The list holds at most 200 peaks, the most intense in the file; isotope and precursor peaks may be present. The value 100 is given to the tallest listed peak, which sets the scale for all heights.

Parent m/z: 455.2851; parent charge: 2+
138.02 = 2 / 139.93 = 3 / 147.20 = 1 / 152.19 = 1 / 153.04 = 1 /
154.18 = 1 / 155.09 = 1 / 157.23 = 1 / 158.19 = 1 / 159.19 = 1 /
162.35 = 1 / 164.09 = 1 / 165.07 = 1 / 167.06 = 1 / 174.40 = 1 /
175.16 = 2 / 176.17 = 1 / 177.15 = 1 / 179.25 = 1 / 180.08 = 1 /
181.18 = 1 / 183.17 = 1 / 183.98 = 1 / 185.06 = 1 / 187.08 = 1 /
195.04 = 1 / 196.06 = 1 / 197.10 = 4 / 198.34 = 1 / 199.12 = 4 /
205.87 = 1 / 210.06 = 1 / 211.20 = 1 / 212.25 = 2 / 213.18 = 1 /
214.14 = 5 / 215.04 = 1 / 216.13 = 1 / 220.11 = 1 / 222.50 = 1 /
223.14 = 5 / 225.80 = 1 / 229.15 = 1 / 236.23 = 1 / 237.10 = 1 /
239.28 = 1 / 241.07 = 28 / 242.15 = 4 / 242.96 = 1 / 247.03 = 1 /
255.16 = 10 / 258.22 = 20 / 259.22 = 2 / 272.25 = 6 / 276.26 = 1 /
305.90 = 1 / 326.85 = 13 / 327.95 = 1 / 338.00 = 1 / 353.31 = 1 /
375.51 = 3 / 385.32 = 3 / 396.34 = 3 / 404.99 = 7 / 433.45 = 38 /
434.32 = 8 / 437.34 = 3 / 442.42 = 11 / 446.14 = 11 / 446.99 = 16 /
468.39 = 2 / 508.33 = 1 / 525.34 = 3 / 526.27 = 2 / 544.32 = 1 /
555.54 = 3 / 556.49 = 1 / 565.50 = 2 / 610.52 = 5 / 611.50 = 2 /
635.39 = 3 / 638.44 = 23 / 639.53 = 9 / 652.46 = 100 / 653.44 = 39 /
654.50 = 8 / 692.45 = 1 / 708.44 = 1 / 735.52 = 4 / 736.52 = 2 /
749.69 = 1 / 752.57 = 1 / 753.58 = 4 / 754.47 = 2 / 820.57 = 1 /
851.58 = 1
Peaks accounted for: 241.07: b2-NH3, 255.16: y2-NH3, 258.22: b2, 272.25: y2, 326.85: y6(2+), 385.32: y3, 404.99: y7(2+), 442.42: y4, 446.14: p-H2O(2+), 468.39: b4, 525.34: b5, 555.54: y5, 556.49: y5 isotope, 610.52: a6, 635.39: y6-NH3, 638.44: b6, 639.53: b6 isotope, 652.46: y6, 653.44: y6 isotope, 735.52: b7, 736.52: b7 isotope
Top candidate: TRPLGLPR (0.99)
PTMs: none; Molecular formula: C40H72N14O10; Mass error: +0.1 ppm; Bonds covered: 7 of 7; From protein: Nuclear receptor-binding protein 2 (NRBP2, Q9NSY0); Taxon: Homo sapiens; Measured neutral mass: 908.556 Da; Residues the ladder does not order: none

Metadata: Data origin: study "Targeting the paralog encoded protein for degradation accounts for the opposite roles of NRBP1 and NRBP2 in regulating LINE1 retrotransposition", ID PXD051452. Species: Homo sapiens. Sample conditions: strain: MCF-7; material: cells; extract: immunoprecipitate, in-gel trypsin digest. Proteins were cut into peptides with trypsin. Fragments were measured at unit resolution, so match them within 0.5 m/z.